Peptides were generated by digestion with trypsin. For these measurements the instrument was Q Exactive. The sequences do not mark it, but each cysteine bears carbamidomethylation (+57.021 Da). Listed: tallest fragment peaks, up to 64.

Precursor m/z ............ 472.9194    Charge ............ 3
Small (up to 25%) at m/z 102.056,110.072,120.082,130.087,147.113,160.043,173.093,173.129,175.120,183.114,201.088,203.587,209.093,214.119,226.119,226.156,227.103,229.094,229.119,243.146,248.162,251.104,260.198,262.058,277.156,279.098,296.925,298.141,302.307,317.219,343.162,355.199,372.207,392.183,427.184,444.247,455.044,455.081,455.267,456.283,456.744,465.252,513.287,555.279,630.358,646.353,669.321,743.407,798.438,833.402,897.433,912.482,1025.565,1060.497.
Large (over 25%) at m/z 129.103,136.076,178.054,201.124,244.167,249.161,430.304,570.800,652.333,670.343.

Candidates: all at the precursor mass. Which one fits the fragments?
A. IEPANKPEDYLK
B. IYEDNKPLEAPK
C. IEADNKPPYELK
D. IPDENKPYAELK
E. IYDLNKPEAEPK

E. Matched b and y ions per candidate: 3 for A, 6 for B, 3 for C, 3 for D and 13 for E.

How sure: 0.99
What each peak is: Y immonium 136.076, y2 244.167, y6 670.343, a2 249.161, y1-H2O 129.103, DL-CO internal 201.124, y10++ 570.800, y11++ 652.333, y1 147.113, PEAE internal 427.184, NK internal 243.146, y2-H2O 226.156, y8 912.482, YD internal 279.098, DL internal 229.119, y7 798.438, b2 277.156, EA-CO internal 173.093, b3 392.183, E immonium 102.056, y4 444.247, y9++ 513.287, y1-NH3 130.087, y5-H2O 555.279, YD-CO internal 251.104, EA internal 201.088, y8++ 456.744, y3-H2O 355.199, DLN internal 343.162, PE-H2O internal 209.093, PE internal 227.103, PEA internal 298.141, y9 1025.565